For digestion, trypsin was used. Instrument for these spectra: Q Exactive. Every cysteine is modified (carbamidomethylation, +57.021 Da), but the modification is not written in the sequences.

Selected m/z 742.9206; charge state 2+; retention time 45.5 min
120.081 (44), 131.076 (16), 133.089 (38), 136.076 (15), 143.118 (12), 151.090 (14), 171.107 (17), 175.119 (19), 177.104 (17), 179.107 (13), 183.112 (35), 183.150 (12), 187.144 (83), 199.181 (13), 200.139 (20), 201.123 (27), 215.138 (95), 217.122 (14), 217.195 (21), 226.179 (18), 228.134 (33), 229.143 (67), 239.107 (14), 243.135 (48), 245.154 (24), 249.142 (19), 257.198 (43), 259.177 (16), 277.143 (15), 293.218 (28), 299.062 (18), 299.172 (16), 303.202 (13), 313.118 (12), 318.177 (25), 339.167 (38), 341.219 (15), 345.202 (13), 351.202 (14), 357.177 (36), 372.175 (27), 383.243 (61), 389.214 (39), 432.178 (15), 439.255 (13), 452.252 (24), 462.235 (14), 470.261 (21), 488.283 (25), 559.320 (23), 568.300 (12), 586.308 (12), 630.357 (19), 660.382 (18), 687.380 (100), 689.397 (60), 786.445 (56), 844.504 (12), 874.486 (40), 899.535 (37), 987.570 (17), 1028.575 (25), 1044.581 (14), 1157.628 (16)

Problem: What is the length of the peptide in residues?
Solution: Number of residues: 15.

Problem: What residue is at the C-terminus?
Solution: That is lysine (K).

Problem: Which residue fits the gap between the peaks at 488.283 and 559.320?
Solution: Difference 71.037, in line with alanine (A) (residue mass 71.037).

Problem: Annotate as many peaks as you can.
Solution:
ion	m/z
y3	318.177
y4	389.214
y5	488.283
y6	559.320
y7	630.357
y8	687.380
y9	786.445
y10	899.535
y11	1028.575
y12	1157.628
b2	215.138
b5	586.308
b4-H2O	439.255
b5-H2O	568.300
a2	187.144
internal VGA	228.134
internal VGAA	299.172
internal LVGA	341.219
internal LEE	372.175

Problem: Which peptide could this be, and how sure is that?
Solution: TLLEELVGAAVANGK (0.99)

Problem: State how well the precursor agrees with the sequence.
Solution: The calculated m/z equals 742.9196; accordingly, the error equals +1.4 ppm.

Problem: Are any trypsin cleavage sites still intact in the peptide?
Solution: No.